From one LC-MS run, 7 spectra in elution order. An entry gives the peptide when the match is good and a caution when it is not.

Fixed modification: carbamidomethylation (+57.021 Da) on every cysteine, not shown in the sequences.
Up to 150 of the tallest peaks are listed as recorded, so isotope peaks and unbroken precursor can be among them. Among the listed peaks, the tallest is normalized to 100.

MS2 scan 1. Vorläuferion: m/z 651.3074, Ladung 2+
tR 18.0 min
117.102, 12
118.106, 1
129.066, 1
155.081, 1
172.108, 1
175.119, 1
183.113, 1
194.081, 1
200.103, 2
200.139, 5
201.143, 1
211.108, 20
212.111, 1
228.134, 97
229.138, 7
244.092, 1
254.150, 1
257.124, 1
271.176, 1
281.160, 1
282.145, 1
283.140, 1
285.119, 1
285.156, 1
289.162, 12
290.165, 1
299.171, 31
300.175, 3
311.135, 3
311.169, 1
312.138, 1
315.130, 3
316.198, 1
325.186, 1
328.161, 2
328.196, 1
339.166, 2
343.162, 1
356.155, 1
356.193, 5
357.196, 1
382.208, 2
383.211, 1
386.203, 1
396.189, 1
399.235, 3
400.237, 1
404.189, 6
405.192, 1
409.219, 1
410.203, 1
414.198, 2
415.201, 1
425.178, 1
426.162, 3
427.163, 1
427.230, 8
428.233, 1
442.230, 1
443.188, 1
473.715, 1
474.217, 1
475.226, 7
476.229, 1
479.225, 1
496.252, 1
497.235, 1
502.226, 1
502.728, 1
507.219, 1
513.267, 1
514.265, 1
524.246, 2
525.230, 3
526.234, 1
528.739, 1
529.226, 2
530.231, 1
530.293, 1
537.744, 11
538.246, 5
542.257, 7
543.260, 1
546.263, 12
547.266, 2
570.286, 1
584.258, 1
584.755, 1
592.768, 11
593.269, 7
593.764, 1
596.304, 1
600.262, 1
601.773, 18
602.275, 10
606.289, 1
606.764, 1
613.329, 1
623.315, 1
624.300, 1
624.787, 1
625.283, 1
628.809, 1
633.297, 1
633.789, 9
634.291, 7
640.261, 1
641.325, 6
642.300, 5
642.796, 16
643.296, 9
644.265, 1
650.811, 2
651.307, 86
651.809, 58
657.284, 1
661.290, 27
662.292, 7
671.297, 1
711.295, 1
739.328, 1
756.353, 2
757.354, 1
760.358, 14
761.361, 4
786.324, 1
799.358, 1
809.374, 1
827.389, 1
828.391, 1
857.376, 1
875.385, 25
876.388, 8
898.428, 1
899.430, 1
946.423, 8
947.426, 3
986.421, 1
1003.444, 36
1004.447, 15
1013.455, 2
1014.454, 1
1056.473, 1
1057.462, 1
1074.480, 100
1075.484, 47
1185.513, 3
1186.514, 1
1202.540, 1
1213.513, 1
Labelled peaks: 175.12 -> y1 | 289.16 -> y2 | 404.19 -> y3 | 475.23 -> y4 | 546.26 -> y5 | 661.29 -> y6 | 760.36 -> y7 | 875.39 -> y8 | 946.42 -> y9 | 473.72 -> y9++ | 1003.44 -> y10 | 502.23 -> y10++ | 1074.48 -> y11 | 537.74 -> y11++ | 1202.54 -> y12 | 601.77 -> y12++ | 228.13 -> b2 | 299.17 -> b3 | 356.19 -> b4 | 427.23 -> b5 | 542.26 -> b6 | 641.33 -> b7 | 756.35 -> b8 | 827.39 -> b9 | 898.43 -> b10 | 1013.46 -> b11 | 644.27 -> y6-NH3 | 857.38 -> y8-H2O | 986.42 -> y10-NH3 | 1056.47 -> y11-H2O | 1057.46 -> y11-NH3 | 528.74 -> y11-H2O++ | 1185.51 -> y12-NH3 | 592.77 -> y12-H2O++ | 211.11 -> b2-NH3 | 281.16 -> b3-H2O | 282.15 -> b3-NH3 | 339.17 -> b4-NH3 | 409.22 -> b5-H2O | 410.20 -> b5-NH3 | 524.25 -> b6-H2O | 525.23 -> b6-NH3 | 623.32 -> b7-H2O | 624.30 -> b7-NH3 | 739.33 -> b8-NH3 | 809.37 -> b9-H2O | 200.14 -> a2 | 271.18 -> a3 | 328.20 -> a4 | 399.24 -> a5 | 514.27 -> a6 | 613.33 -> a7 | 642.30 -> p-H2O++ | 642.80 -> p-NH3++ | 651.31 -> p++ | 129.07 -> int(AG) | 172.11 -> int(QA-CO) | 200.10 -> int(QA) | 244.09 -> int(GAD) | 257.12 -> int(QAG) | 315.13 -> int(AGAD) | 328.16 -> int(QAGA) | 343.16 -> int(GADV) | 201.14 -> a2 iso1 | 212.11 -> b2-NH3 iso1 | 229.14 -> b2 iso1 | 290.17 -> y2 iso1 | 300.18 -> b3 iso1 | 357.20 -> b4 iso1 | 400.24 -> a5 iso1 | 405.19 -> y3 iso1 | 428.23 -> b5 iso1 | 474.22 -> y9++ iso1 | 476.23 -> y4 iso1 | 502.73 -> y10++ iso1 | 526.23 -> b6-NH3 iso1 | 538.25 -> y11++ iso1 | 543.26 -> b6 iso1 | 547.27 -> y5 iso1 | 593.27 -> y12-H2O++ iso1 | 602.28 -> y12++ iso1 | 643.30 -> p-NH3++ iso1 | 651.81 -> p++ iso1 | 662.29 -> y6 iso1 | 757.35 -> b8 iso1 | 761.36 -> y7 iso1 | 828.39 -> b9 iso1 | 876.39 -> y8 iso1 | 899.43 -> b10 iso1 | 947.43 -> y9 iso1 | 1004.45 -> y10 iso1 | 1014.45 -> b11 iso1 | 1075.48 -> y11 iso1 | 1186.51 -> y12-NH3 iso1
Hits:
1. VQAGADVDAADNR (99%)
Precursor mass error: -0.4 ppm
Residues whose order the peaks leave open: none

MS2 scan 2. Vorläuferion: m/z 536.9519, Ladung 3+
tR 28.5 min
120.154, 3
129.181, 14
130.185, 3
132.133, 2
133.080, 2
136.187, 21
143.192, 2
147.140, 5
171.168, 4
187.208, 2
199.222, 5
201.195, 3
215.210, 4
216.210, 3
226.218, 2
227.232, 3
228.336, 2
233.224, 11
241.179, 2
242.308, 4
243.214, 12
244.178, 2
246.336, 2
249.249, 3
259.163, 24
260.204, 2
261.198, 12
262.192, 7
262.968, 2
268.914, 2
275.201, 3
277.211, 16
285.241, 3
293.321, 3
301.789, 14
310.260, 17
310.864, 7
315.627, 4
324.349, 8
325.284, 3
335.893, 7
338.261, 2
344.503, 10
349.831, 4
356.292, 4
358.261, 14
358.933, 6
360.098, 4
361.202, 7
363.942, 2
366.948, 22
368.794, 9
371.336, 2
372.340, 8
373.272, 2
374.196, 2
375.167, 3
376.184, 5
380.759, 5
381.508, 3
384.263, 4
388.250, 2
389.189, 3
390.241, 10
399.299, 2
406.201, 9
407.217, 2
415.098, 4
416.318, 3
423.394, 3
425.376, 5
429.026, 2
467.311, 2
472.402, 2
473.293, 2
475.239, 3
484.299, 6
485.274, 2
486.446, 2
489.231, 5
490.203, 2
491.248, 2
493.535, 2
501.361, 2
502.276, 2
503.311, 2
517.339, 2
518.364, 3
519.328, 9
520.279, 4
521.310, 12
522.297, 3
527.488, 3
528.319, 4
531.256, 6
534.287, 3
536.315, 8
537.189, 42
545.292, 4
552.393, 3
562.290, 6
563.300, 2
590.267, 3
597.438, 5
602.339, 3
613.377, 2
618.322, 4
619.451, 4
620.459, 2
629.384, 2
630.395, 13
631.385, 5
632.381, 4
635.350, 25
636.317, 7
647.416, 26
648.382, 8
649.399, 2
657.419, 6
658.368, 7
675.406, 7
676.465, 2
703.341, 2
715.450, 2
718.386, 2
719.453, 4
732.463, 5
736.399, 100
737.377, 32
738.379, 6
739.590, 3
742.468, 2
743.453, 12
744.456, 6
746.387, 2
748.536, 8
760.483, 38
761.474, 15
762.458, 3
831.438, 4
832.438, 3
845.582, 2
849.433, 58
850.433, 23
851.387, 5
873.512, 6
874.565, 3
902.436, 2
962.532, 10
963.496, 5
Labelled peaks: 361.20 -> y3 | 873.51 -> b7
Hits:
1. IKNQYLITNCVDK (60%)

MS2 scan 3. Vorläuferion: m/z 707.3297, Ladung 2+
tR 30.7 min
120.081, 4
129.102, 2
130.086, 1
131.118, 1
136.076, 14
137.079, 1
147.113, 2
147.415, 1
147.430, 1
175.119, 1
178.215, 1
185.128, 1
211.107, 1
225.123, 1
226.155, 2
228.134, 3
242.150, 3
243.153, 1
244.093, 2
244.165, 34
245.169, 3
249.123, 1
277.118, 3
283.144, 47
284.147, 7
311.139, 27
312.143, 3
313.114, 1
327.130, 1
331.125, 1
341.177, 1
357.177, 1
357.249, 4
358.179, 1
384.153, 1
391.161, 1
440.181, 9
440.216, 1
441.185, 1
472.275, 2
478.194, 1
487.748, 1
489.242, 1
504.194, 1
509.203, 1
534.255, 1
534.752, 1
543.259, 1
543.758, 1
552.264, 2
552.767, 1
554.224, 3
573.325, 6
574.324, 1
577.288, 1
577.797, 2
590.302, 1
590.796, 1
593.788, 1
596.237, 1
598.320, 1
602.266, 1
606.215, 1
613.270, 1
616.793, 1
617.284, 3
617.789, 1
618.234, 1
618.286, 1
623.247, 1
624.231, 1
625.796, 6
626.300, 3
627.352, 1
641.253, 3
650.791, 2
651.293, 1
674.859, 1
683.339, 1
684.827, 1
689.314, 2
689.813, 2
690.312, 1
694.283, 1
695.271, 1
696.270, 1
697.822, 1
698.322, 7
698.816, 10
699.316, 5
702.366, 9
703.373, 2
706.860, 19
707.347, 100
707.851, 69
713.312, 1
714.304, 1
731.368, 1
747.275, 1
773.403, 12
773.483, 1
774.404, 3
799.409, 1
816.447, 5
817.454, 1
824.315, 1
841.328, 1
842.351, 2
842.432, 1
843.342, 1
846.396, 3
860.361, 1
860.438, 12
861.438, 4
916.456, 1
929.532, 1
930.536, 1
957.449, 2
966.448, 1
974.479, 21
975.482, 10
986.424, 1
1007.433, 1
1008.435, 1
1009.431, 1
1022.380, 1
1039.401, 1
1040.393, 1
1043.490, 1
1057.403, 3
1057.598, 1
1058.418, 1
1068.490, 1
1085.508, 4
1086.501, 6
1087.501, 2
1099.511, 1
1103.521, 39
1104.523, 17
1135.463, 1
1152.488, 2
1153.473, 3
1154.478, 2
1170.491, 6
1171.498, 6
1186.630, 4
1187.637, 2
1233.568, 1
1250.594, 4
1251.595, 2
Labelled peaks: 147.11 -> y1 | 244.17 -> y2 | 357.25 -> y3 | 472.28 -> y4 | 573.33 -> y5 | 702.37 -> y6 | 773.40 -> y7 | 860.44 -> y8 | 974.48 -> y9 | 1103.52 -> y10 | 552.26 -> y10++ | 1250.59 -> y11 | 625.80 -> y11++ | 311.14 -> b2 | 440.18 -> b3 | 554.22 -> b4 | 641.25 -> b5 | 841.33 -> b7 | 1057.40 -> b9 | 1170.49 -> b10 | 129.10 -> y1-H2O | 130.09 -> y1-NH3 | 226.16 -> y2-H2O | 842.43 -> y8-H2O | 957.45 -> y9-NH3 | 1085.51 -> y10-H2O | 1086.50 -> y10-NH3 | 543.26 -> y10-H2O++ | 1233.57 -> y11-NH3 | 616.79 -> y11-H2O++ | 617.28 -> y11-NH3++ | 623.25 -> b5-H2O | 624.23 -> b5-NH3 | 694.28 -> b6-H2O | 695.27 -> b6-NH3 | 824.32 -> b7-NH3 | 1039.40 -> b9-H2O | 1152.49 -> b10-H2O | 1153.47 -> b10-NH3 | 283.14 -> a2 | 698.32 -> p-H2O++ | 698.82 -> p-NH3++ | 244.09 -> int(EN) | 249.12 -> int(FE-CO) | 277.12 -> int(FE) | 313.11 -> int(ENS-H2O) | 331.13 -> int(ENS) | 391.16 -> int(FEN) | 478.19 -> int(FENS) | 120.08 -> immonium F | 136.08 -> immonium Y | 137.08 -> immonium Y iso1 | 245.17 -> y2 iso1 | 284.15 -> a2 iso1 | 312.14 -> b2 iso1 | 441.19 -> b3 iso1 | 543.76 -> y10-H2O++ iso1 | 552.77 -> y10++ iso1 | 574.32 -> y5 iso1 | 617.79 -> y11-NH3++ iso1 | 618.29 -> y11-NH3++ iso2 | 626.30 -> y11++ iso1 | 696.27 -> b6-NH3 iso1 | 699.32 -> p-NH3++ iso1 | 703.37 -> y6 iso1 | 774.40 -> y7 iso1 | 861.44 -> y8 iso1 | 975.48 -> y9 iso1 | 1087.50 -> y10-NH3 iso1 | 1104.52 -> y10 iso1 | 1154.48 -> b10-NH3 iso1 | 1171.50 -> b10 iso1 | 1251.60 -> y11 iso1
Hits:
1. YFENSAETDIPK (99%)
Precursor mass error: -0.8 ppm
Residues whose order the peaks leave open: none

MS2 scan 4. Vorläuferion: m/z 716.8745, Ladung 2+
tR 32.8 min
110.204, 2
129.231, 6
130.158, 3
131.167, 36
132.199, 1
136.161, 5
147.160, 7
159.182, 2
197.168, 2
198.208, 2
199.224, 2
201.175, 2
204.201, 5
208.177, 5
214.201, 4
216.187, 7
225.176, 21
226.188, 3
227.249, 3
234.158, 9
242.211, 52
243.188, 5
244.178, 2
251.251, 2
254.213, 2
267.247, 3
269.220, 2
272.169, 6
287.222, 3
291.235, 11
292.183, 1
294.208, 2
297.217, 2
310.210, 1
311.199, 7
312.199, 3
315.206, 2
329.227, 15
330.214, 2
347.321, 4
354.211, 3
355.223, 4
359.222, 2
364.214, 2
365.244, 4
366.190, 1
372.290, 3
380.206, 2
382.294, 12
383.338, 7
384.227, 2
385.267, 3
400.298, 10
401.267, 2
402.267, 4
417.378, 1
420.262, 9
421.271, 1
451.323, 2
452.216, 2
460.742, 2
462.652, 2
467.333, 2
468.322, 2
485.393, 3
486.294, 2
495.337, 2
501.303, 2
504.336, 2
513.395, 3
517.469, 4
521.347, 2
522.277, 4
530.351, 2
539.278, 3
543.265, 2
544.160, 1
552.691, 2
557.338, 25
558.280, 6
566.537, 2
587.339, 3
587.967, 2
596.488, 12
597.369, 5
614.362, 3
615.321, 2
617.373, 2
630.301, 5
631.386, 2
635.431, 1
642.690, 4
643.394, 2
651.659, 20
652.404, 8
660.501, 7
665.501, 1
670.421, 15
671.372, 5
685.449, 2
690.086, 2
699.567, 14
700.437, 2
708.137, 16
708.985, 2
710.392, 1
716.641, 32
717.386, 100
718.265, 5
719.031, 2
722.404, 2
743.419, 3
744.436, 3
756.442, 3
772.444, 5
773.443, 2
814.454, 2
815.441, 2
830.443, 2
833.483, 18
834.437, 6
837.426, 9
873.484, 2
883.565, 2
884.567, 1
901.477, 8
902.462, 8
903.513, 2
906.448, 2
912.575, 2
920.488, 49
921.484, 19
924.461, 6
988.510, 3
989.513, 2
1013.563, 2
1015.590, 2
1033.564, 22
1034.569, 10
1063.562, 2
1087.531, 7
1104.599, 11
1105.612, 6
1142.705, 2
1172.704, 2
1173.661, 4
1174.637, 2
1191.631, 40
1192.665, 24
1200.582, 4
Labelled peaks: 615.32 -> b11++ | 452.22 -> y8-NH3++ | 1087.53 -> y10-NH3
Hits:
1. LQSALSYLHESGK (60%)

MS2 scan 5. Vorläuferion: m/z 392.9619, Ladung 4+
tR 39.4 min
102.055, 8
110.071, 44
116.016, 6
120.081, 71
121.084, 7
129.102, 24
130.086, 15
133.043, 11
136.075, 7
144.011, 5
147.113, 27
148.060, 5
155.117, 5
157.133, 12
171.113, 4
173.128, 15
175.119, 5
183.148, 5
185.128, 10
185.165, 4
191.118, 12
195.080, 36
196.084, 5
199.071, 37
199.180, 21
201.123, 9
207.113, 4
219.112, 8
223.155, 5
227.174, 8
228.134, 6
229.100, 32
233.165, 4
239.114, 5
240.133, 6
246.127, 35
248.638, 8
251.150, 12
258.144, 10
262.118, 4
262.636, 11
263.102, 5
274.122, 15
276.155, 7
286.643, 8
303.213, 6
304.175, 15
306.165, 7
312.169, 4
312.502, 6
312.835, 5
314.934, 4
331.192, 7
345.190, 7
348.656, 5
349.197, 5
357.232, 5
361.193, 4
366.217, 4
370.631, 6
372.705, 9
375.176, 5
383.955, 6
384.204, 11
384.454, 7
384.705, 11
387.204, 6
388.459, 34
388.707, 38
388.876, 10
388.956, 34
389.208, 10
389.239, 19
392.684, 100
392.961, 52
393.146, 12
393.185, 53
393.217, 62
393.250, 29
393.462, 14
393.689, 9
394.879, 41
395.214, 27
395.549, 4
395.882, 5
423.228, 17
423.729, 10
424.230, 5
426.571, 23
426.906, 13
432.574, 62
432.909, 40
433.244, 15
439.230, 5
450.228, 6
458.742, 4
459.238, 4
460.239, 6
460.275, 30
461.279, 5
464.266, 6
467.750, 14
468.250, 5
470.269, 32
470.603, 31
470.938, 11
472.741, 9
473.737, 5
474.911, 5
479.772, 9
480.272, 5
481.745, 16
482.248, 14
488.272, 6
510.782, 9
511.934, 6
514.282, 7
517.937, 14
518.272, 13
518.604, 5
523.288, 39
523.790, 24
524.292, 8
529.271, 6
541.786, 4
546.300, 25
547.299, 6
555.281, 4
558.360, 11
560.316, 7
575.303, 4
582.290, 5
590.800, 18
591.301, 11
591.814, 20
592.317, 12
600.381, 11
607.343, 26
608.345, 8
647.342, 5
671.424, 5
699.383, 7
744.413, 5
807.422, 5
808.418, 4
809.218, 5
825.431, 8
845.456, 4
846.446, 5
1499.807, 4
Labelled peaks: 147.11 -> y1 | 276.16 -> y2 | 389.24 -> y3 | 460.28 -> y4 | 607.34 -> y5 | 304.18 -> y5++ | 372.71 -> y6++ | 845.46 -> y7 | 423.23 -> y7++ | 479.77 -> y8++ | 523.29 -> y9++ | 349.20 -> y9+++ | 591.81 -> y10++ | 394.88 -> y10+++ | 432.57 -> y11+++ | 470.27 -> y12+++ | 274.12 -> b2 | 387.20 -> b3 | 262.64 -> b4++ | 825.43 -> b7 | 481.75 -> b8++ | 555.28 -> b9++ | 590.80 -> b10++ | 647.34 -> b11++ | 474.91 -> b12+++ | 129.10 -> y1-H2O | 130.09 -> y1-NH3 | 258.14 -> y2-H2O | 514.28 -> y9-H2O++ | 807.42 -> b7-H2O | 472.74 -> b8-H2O++ | 133.04 -> a1 | 246.13 -> a2 | 388.46 -> p-H2O++++ | 388.71 -> p-NH3++++ | 392.96 -> p++++ | 157.13 -> int(AL-CO) | 173.13 -> int(SL-CO) | 185.13 -> int(AL) | 191.12 -> int(FA-CO) | 199.18 -> int(LL-CO) | 201.12 -> int(SL) | 219.11 -> int(FA) | 223.16 -> int(LH-CO) | 227.17 -> int(LL) | 239.11 -> int(TH) | 251.15 -> int(LH) | 439.23 -> int(HSLT) | 102.06 -> immonium E | 110.07 -> immonium H | 120.08 -> immonium F | 121.08 -> immonium F iso1 | 388.96 -> p-NH3++++ iso1 | 389.21 -> p-NH3++++ iso2 | 395.21 -> y10+++ iso1 | 395.55 -> y10+++ iso2 | 395.88 -> y10+++ iso3 | 423.73 -> y7++ iso1 | 424.23 -> y7++ iso2 | 432.91 -> y11+++ iso1 | 433.24 -> y11+++ iso2 | 461.28 -> y4 iso1 | 470.60 -> y12+++ iso1 | 470.94 -> y12+++ iso2 | 480.27 -> y8++ iso1 | 482.25 -> b8++ iso1 | 523.79 -> y9++ iso1 | 524.29 -> y9++ iso2 | 591.30 -> b10++ iso1 | 592.32 -> y10++ iso1 | 608.35 -> y5 iso1
Hits:
1. CLLHSLTHFALEK (99%)
Precursor mass error: +0.3 ppm
Residues whose order the peaks leave open: none

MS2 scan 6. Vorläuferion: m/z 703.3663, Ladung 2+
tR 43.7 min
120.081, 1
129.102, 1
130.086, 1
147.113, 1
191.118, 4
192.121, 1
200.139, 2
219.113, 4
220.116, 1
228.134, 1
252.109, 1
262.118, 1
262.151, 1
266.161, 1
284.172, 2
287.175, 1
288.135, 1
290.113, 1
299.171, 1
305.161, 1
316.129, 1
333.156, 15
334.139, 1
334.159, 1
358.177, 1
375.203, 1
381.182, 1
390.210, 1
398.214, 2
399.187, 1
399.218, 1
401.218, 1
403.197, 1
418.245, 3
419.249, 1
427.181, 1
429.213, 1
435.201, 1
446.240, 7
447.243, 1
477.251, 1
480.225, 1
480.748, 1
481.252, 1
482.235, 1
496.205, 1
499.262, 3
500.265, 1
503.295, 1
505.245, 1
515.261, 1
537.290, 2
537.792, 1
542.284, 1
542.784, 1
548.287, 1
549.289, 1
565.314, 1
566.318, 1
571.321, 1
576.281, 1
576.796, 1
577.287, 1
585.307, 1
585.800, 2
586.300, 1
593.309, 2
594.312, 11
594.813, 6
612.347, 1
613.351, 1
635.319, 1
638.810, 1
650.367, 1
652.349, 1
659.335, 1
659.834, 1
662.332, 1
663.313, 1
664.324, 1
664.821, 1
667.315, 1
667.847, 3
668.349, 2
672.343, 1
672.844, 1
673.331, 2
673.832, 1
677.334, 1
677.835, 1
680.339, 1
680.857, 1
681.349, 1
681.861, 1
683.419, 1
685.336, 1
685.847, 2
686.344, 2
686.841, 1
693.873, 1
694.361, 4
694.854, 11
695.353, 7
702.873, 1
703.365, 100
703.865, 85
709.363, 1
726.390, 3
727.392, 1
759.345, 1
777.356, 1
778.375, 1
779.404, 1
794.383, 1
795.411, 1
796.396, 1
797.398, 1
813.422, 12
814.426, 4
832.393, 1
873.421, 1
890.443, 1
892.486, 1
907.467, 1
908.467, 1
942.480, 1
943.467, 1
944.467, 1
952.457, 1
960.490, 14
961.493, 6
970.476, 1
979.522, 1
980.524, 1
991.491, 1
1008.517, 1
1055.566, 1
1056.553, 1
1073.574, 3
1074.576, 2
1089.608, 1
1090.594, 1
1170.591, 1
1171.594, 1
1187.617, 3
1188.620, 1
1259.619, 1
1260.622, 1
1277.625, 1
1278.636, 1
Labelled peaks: 147.11 -> y1 | 284.17 -> y2 | 398.21 -> y3 | 499.26 -> y4 | 612.35 -> y5 | 726.39 -> y6 | 813.42 -> y7 | 960.49 -> y8 | 480.75 -> y8++ | 1073.57 -> y9 | 537.29 -> y9++ | 1187.62 -> y10 | 594.31 -> y10++ | 667.85 -> y11++ | 219.11 -> b2 | 333.16 -> b3 | 446.24 -> b4 | 593.31 -> b5 | 680.34 -> b6 | 794.38 -> b7 | 907.47 -> b8 | 1008.52 -> b9 | 1259.62 -> b11 | 129.10 -> y1-H2O | 130.09 -> y1-NH3 | 266.16 -> y2-H2O | 481.25 -> y4-H2O | 482.24 -> y4-NH3 | 709.36 -> y6-NH3 | 795.41 -> y7-H2O | 796.40 -> y7-NH3 | 942.48 -> y8-H2O | 943.47 -> y8-NH3 | 1055.57 -> y9-H2O | 1056.55 -> y9-NH3 | 1170.59 -> y10-NH3 | 585.31 -> y10-H2O++ | 585.80 -> y10-NH3++ | 659.34 -> y11-NH3++ | 316.13 -> b3-NH3 | 429.21 -> b4-NH3 | 576.28 -> b5-NH3 | 662.33 -> b6-H2O | 663.31 -> b6-NH3 | 777.36 -> b7-NH3 | 890.44 -> b8-NH3 | 991.49 -> b9-NH3 | 191.12 -> a2 | 305.16 -> a3 | 418.25 -> a4 | 565.31 -> a5 | 652.35 -> a6 | 980.52 -> a9 | 694.36 -> p-H2O++ | 694.85 -> p-NH3++ | 703.37 -> p++ | 200.14 -> int(NL-CO) | 228.13 -> int(NL) | 252.11 -> int(NH) | 262.12 -> int(FN) | 375.20 -> int(FNL) | 120.08 -> immonium F | 192.12 -> a2 iso1 | 220.12 -> b2 iso1 | 334.16 -> b3 iso1 | 399.22 -> y3 iso1 | 419.25 -> a4 iso1 | 447.24 -> b4 iso1 | 500.27 -> y4 iso1 | 537.79 -> y9++ iso1 | 566.32 -> a5 iso1 | 577.29 -> b5-NH3 iso1 | 586.30 -> y10-NH3++ iso1 | 594.81 -> y10++ iso1 | 613.35 -> y5 iso1 | 659.83 -> y11-NH3++ iso1 | 668.35 -> y11++ iso1 | 695.35 -> p-NH3++ iso1 | 703.87 -> p++ iso1 | 727.39 -> y6 iso1 | 797.40 -> y7-NH3 iso1 | 814.43 -> y7 iso1 | 908.47 -> b8 iso1 | 944.47 -> y8-NH3 iso1 | 961.49 -> y8 iso1 | 1074.58 -> y9 iso1 | 1171.59 -> y10-NH3 iso1 | 1188.62 -> y10 iso1 | 1260.62 -> b11 iso1
Hits:
1. AFNLFSNLTNHK (99%)
Precursor mass error: +2.2 ppm
Residues whose order the peaks leave open: none

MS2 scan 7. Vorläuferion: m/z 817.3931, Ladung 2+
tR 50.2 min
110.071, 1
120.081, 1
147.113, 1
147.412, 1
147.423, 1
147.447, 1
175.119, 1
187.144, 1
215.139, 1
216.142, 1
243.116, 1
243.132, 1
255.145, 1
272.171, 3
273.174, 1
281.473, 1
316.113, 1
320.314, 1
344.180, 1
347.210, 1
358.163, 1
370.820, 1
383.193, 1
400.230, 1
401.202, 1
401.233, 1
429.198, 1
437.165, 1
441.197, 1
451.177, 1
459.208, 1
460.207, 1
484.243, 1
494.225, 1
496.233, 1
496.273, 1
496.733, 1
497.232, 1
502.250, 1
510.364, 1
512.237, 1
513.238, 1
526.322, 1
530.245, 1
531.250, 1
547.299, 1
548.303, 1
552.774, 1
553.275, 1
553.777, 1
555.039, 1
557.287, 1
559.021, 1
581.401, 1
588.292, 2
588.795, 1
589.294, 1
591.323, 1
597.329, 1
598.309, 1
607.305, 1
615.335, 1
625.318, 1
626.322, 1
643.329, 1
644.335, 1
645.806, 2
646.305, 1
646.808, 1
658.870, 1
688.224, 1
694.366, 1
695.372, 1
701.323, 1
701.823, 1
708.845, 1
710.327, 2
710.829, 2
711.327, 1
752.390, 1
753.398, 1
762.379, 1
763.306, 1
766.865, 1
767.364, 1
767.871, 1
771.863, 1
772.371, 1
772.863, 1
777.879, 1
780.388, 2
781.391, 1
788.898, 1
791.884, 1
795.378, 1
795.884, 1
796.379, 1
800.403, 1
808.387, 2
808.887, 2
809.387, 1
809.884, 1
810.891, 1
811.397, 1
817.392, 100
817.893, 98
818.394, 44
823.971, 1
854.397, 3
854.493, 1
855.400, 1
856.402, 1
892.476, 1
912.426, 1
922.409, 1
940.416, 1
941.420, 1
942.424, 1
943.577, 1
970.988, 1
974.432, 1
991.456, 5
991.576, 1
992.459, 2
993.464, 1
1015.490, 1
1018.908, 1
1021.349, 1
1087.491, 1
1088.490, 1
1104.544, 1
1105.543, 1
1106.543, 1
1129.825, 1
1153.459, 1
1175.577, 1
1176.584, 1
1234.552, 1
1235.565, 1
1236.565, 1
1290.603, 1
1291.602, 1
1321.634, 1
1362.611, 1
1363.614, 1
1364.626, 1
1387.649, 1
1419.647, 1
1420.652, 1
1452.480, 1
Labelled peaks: 175.12 -> y1 | 272.17 -> y2 | 400.23 -> y3 | 547.30 -> y4 | 694.37 -> y5 | 854.40 -> y6 | 991.46 -> y7 | 496.23 -> y7++ | 1104.54 -> y8 | 552.77 -> y8++ | 1175.58 -> y9 | 588.29 -> y9++ | 1290.60 -> y10 | 645.81 -> y10++ | 1419.65 -> y11 | 710.33 -> y11++ | 766.87 -> y12++ | 215.14 -> b2 | 344.18 -> b3 | 459.21 -> b4 | 530.25 -> b5 | 643.33 -> b6 | 780.39 -> b7 | 940.42 -> b8 | 1087.49 -> b9 | 1234.55 -> b10 | 1362.61 -> b11 | 255.15 -> y2-NH3 | 974.43 -> y7-NH3 | 701.32 -> y11-H2O++ | 441.20 -> b4-H2O | 512.24 -> b5-H2O | 625.32 -> b6-H2O | 762.38 -> b7-H2O | 922.41 -> b8-H2O | 187.14 -> a2 | 502.25 -> a5 | 615.34 -> a6 | 752.39 -> a7 | 912.43 -> a8 | 808.39 -> p-H2O++ | 817.39 -> p++ | 243.13 -> int(LE) | 316.11 -> int(EDA) | 358.16 -> int(LED) | 429.20 -> int(LEDA) | 110.07 -> immonium H | 120.08 -> immonium F | 216.14 -> b2 iso1 | 273.17 -> y2 iso1 | 401.23 -> y3 iso1 | 460.21 -> b4 iso1 | 496.73 -> y7++ iso1 | 497.23 -> y7++ iso2 | 513.24 -> b5-H2O iso1 | 531.25 -> b5 iso1 | 548.30 -> y4 iso1 | 553.28 -> y8++ iso1 | 553.78 -> y8++ iso2 | 588.80 -> y9++ iso1 | 589.29 -> y9++ iso2 | 626.32 -> b6-H2O iso1 | 644.34 -> b6 iso1 | 646.31 -> y10++ iso1 | 646.81 -> y10++ iso2 | 695.37 -> y5 iso1 | 701.82 -> y11-H2O++ iso1 | 710.83 -> y11++ iso1 | 711.33 -> y11++ iso2 | 753.40 -> a7 iso1 | 767.36 -> y12++ iso1 | 767.87 -> y12++ iso2 | 781.39 -> b7 iso1 | 808.89 -> p-H2O++ iso1 | 809.39 -> p-H2O++ iso2 | 809.88 -> p-H2O++ iso3 | 817.89 -> p++ iso1 | 818.39 -> p++ iso2 | 855.40 -> y6 iso1 | 856.40 -> y6 iso2 | 941.42 -> b8 iso1 | 942.42 -> b8 iso2 | 992.46 -> y7 iso1 | 993.46 -> y7 iso2 | 1088.49 -> b9 iso1 | 1105.54 -> y8 iso1 | 1106.54 -> y8 iso2 | 1176.58 -> y9 iso1 | 1235.57 -> b10 iso1 | 1236.57 -> b10 iso2 | 1291.60 -> y10 iso1 | 1363.61 -> b11 iso1 | 1364.63 -> b11 iso2 | 1420.65 -> y11 iso1
Hits:
1. TLEDALHCFFQPR (99%)
Precursor mass error: -0.1 ppm
Residues whose order the peaks leave open: none

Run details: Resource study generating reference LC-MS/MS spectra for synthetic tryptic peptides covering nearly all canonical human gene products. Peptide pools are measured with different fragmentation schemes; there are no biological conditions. Sample conditions: run type: standard. MS/MS fragmentation: HCD. No biological sample was used; the peptides were synthesised.